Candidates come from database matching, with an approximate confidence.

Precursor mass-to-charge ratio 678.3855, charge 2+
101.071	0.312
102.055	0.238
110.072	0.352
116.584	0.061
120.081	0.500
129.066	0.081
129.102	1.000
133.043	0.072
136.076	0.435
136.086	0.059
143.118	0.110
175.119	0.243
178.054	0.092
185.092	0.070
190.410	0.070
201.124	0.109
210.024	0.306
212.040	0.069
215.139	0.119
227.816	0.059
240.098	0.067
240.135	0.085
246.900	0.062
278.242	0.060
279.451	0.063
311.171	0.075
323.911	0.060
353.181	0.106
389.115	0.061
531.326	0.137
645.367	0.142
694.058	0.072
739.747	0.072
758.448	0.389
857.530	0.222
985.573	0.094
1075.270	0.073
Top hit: ELQQVLNGVLSR (99%)
Residues the ladder does not order: E1-Q3, G8-S11
Peak labels: 101.071 -> Imm-Q, 102.055 -> a1, 175.119 -> y1, 215.139 -> a2, 353.181 -> b3-H2O, 531.326 -> y5, 645.367 -> y6, 758.448 -> y7, 857.530 -> y8, 985.573 -> y9

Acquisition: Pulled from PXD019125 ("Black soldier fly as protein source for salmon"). This one is from Salmo salar. Sample details: material: skin mucus; time: 7 weeks of feeding. The protease here was trypsin. Acquisition details: instrument Q Exactive, fragmentation HCD.